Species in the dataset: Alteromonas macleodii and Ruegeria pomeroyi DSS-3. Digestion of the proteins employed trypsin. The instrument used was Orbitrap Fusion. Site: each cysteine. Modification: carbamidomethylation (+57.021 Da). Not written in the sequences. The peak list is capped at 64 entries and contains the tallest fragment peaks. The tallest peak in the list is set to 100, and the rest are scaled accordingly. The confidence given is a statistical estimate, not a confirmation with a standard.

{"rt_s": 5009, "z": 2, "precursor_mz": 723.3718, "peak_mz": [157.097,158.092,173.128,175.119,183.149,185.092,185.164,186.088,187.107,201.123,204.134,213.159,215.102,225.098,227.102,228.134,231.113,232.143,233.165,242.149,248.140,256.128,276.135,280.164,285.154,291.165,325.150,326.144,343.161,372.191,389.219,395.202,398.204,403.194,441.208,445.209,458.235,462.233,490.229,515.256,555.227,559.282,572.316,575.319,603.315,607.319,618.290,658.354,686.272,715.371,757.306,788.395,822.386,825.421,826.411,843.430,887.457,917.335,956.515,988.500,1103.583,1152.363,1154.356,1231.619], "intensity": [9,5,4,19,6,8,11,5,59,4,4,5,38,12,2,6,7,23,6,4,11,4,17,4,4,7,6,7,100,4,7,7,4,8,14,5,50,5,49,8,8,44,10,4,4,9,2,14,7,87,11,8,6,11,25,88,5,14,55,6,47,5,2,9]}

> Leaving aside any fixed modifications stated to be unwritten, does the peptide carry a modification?
None to report.

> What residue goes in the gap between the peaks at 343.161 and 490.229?
The spacing comes out at 147.068. That corresponds to phenylalanine (F), residue mass 147.068.

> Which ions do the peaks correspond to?
| m/z | ion |
|---|---|
| 343.161 | b_3+ |
| 843.430 | y_8+ |
| 715.371 | y_7+ |
| 187.107 | a_2+ |
| 956.515 | y_9+ |
| 458.235 | y_4+ |
| 490.229 | b_4+ |
| 1103.583 | y_10+ |
| 559.282 | y_5+ |
| 215.102 | b_2+ |
| 826.411 | y_8-NH3+ |
| 232.143 | y_2+ |
| 175.119 | y_1+ |
| 276.135 | int(QF) |
| 441.208 | y_4-NH3+ |
| 658.354 | y_6+ |
| 248.140 | int(QF-CO) |
| 825.421 | y_8-H2O+ |
| 157.097 | int(GV) |
| 607.319 | y_11-H2O++ |
| 788.395 | b_7+ |
| 389.219 | int(QFI) |
| 228.134 | int(VQ) |
| 988.500 | b_9+ |
| 325.150 | b_3-H2O+ |
| 158.092 | y_1-NH3+ |
| 462.233 | a_4+ |
| 186.088 | int(QG) |
| 887.457 | b_8+ |
| 201.123 | int(VT) |
| 242.149 | int(IQ) |
| 173.128 | int(VT-CO) |
| 603.315 | b_5+ |
| 575.319 | a_5+ |
| 285.154 | int(QGV) |
| 227.102 | int(PE) |

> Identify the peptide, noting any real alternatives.
* DVQFIQGVTPEGR, 99%

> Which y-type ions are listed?
y1, y2, y4, y5, y6, y7, y8, y9 and y10.

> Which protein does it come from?
DUF1523 domain-containing protein (SPO3320, Q5LN92, Ruegeria pomeroyi), residues 64 to 76.

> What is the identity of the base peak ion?
That peak, m/z 343.161, is b_3+: the first 3 residues (DVQ), charge 1+.